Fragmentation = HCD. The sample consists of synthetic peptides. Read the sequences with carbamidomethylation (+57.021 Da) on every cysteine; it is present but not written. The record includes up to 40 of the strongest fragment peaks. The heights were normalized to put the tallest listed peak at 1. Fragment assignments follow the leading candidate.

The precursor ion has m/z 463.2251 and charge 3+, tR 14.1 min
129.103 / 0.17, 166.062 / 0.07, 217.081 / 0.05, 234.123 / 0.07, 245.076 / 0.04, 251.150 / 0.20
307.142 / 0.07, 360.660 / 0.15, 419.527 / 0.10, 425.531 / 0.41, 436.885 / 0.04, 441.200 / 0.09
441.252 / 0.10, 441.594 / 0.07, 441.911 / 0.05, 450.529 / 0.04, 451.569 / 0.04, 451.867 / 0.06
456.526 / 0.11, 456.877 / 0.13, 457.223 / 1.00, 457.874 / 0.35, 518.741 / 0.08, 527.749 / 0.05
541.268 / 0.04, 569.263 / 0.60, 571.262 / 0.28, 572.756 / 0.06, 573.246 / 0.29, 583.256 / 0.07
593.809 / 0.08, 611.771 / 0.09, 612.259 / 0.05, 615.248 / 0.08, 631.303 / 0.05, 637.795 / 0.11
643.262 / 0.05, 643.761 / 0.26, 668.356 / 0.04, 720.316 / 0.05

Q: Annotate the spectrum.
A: 307.14 (y2) | 583.26 (y4) | 720.32 (y5) | 360.66 (y5(2+)) | 518.74 (y8(2+)) | 569.26 (y9(2+)) | 637.80 (y10(2+)) | 425.53 (y10(3+)) | 251.15 (b2) | 668.36 (b6) | 541.27 (b9(2+)) | 129.10 (y1-H2O) | 457.22 (precursor-H2O(3+))

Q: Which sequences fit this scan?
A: IHTGMKHFECK [99%]